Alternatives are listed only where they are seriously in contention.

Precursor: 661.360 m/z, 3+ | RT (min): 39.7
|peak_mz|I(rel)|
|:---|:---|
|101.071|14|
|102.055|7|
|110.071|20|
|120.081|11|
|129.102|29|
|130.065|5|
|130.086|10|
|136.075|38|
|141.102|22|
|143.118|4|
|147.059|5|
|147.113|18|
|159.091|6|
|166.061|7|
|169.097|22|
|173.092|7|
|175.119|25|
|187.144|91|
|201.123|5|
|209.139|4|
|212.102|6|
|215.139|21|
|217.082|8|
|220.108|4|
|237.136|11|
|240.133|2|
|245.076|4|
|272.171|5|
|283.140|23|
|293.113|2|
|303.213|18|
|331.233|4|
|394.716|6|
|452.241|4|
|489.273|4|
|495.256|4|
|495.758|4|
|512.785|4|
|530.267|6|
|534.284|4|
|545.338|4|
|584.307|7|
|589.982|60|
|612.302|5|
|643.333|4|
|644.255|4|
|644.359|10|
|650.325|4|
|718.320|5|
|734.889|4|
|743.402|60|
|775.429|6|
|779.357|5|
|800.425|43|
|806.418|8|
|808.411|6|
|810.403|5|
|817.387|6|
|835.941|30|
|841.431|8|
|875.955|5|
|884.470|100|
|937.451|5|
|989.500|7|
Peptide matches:
  TLPANPSREQLTELEKR	0.99
Modifications: none
Elemental formula: C84H144N26O29
Theoretical neutral mass: 1981.0593 Da
Bond coverage: 8 of 16
Taxon: Homo sapiens
Peaks accounted for: 101.071 imm(Q); 102.055 imm(E); 141.102 internal-PA-CO; 169.097 internal-PA; 175.119 y(1); 187.144 a(2); 212.102 internal-NP; 215.139 b(2); 283.140 internal-PAN; 303.213 y(2); 545.338 y(4); 589.982 y(15) 3+; 734.889 y(12)-NH3 2+; 743.402 y(12) 2+; 775.429 y(6); 800.425 y(13) 2+; 835.941 y(14) 2+; 875.955 y(15)-NH3 2+; 884.470 y(15) 2+

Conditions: The sample was prepared from Homo sapiens. Sample conditions: material: ejaculated spermatozoa. Protease for the digest: trypsin. These are HCD spectra.